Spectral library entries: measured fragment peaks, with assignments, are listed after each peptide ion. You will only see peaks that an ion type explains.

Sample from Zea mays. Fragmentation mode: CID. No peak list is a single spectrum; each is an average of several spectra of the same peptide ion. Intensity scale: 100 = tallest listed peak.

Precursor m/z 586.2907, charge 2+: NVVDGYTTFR
m=186.120 i=5 a2+ / m=214.114 i=5 b2+
m=313.181 i=5 b3+ / m=322.180 i=2 y2+
m=423.228 i=3 y3+ / m=479.727 i=1 y8++
m=485.224 i=1 b5+ / m=507.248 i=1 y4-NH3+
m=524.274 i=13 y4+ / m=577.773 i=1 precursor-NH3++
m=687.336 i=8 y5+ / m=744.357 i=46 y6+
m=841.373 i=5 y7-H2O+ / m=859.382 i=88 y7+
m=940.440 i=4 y8-H2O+ / m=958.449 i=100 y8+
m=1057.518 i=2 y9+
Reliability: 0.99

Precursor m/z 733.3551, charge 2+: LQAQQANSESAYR
m=242.146 i=22 b2+ / m=313.180 i=29 b3+
m=441.237 i=32 b4+ / m=496.243 i=34 y4+
m=513.226 i=12 y9++ / m=552.264 i=13 b5-NH3+
m=569.293 i=27 b5+ / m=577.255 i=25 y10++
m=625.276 i=19 y5+ / m=676.801 i=46 y12++
m=712.313 i=51 y6+ / m=724.833 i=60 precursor-NH3++
m=737.353 i=8 b7-NH3+ / m=754.380 i=13 b7+
m=809.336 i=14 y7-NH3+ / m=826.357 i=53 y7+
m=897.390 i=49 y8+ / m=1025.457 i=48 y9+
m=1153.497 i=27 y10+ / m=1224.542 i=100 y11+
Reliability: 0.99

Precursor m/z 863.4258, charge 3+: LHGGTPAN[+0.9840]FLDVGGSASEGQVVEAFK
m=466.234 i=38 b5+ / m=494.253 i=47 y4+
m=562.768 i=69 b11++ / m=593.321 i=42 y5+
m=612.297 i=48 b12++ / m=634.318 i=37 b7+
m=683.326 i=32 y14++ / m=692.387 i=42 y6+
m=703.831 i=36 b15-H2O++ / m=739.351 i=47 b16-H2O++
m=748.359 i=70 b16++ / m=749.353 i=47 b8+
m=791.870 i=38 b17++ / m=820.448 i=31 y7+
m=847.890 i=28 b18-NH3++ / m=857.410 i=50 precursor-H2O+++
m=877.468 i=100 y8+ / m=896.417 i=34 b9+
m=948.930 i=27 b20++ / m=998.463 i=36 b21++
m=1006.509 i=59 y9+ / m=1009.502 i=29 b10+
m=1093.540 i=92 y10+ / m=1124.527 i=35 b11+
m=1164.570 i=28 y11+ / m=1165.575 i=32 y11+ iso1
m=1365.641 i=33 y14+ / m=1366.652 i=35 y14+ iso1
Reliability: 0.99

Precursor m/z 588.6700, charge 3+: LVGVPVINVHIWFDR
m=270.176 i=12 b3+ / m=424.247 i=10 internal-PVIN
m=437.207 i=6 y3+ / m=600.311 i=14 y9++
m=623.286 i=21 y4+ / m=649.843 i=8 y10++
m=660.371 i=11 internal-PVINVH / m=689.856 i=7 y11-NH3++
m=698.370 i=100 y11++ / m=736.368 i=17 y5+
m=776.412 i=16 y13++ / m=873.424 i=31 y6+
m=972.490 i=8 y7+ / m=1086.534 i=16 y8+
m=1199.616 i=8 y9+
Reliability: 0.99